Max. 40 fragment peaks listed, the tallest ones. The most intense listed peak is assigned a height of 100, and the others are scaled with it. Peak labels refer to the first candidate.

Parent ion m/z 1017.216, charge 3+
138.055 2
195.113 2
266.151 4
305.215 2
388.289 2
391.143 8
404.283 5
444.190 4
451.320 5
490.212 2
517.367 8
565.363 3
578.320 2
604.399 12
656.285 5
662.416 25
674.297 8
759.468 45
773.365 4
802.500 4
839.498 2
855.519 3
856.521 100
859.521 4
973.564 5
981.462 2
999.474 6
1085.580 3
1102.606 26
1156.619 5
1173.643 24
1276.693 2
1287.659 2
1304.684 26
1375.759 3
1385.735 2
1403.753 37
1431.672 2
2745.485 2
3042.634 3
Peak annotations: internal-PP 195.113, intact tag 305.215, b1 404.283, internal-PSVC[+57.0215] 444.190, y1 451.320, b2 517.367, y2 565.363, b3 604.399, y3 662.416, y4 759.468, b5 802.500, y5-NH3 839.498, y5 856.521, b6 859.521, b7 973.564, b8-NH3 1085.580, b8 1102.606, b9-NH3 1156.619, b9 1173.643, a10 1276.693, b10-NH3 1287.659, b10 1304.684, a11 1375.759, b11-H2O 1385.735, b11 1403.753
Ranking:
1. [+304.2071]-VISPTGNEAMVPSVC[+57.0215]FTVPPPNK[+304.2071], probability 0.99
Modifications: a TMTpro tag on the N-terminus, carbamidomethylation on C15 and a TMTpro tag on K23
Formula: C124[13C]14H223N29[15N]4O39S2
Backbone bonds with an ion: 15 of 22
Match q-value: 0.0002
Species: Rattus norvegicus
Order not shown by the fragments: P4-T5, P12-V18

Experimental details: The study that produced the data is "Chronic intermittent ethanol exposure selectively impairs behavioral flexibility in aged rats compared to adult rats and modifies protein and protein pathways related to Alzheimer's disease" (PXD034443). The sample originates from Rattus norvegicus. enzyme=trypsin. These spectra were measured on Q Exactive HF.